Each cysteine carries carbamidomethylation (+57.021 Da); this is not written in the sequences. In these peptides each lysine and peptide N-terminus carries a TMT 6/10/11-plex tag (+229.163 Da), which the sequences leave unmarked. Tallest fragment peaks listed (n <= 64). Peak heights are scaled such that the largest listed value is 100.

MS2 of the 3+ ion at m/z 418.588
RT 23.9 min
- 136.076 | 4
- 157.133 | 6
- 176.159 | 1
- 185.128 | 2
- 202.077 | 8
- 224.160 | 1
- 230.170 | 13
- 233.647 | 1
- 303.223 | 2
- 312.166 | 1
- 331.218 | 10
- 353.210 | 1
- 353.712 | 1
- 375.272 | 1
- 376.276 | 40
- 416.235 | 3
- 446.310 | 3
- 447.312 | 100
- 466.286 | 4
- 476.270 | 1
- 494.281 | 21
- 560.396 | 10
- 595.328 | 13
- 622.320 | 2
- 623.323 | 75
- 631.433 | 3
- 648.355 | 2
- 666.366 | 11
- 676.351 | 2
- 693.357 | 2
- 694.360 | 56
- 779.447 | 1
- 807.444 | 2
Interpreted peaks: y1 +K = 376.276, y2 +A = 447.312, y2^2 = 224.160, y3 +I = 560.396, y4 +A = 631.433, b1 +T = 331.218, b2 +Y = 494.281, b3 +E = 623.323, b4 +A = 694.360, b5 +I = 807.444, b2-H2O = 476.270, b4-H2O = 676.351, a1 = 303.223, a2 = 466.286, a3 = 595.328, a4 = 666.366, a5 = 779.447, internal AI-CO = 157.133, internal AI = 185.128, Y immonium = 136.076, tag ion = 230.170
Candidate: TYEAIAK - confident
Calculated monoisotopic mass: 1252.7433 Da; Matched intensity: 93%; Cleavages seen: 6 of 6; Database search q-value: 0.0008; Measured neutral mass: 1252.742 Da; Order taken from the database: none

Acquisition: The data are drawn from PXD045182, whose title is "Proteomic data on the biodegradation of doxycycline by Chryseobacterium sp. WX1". The biological source of the sample is Chryseobacterium sp. P567. The protease used was trypsin. The instrument was Orbitrap Exploris 480, and the fragmentation method was HCD.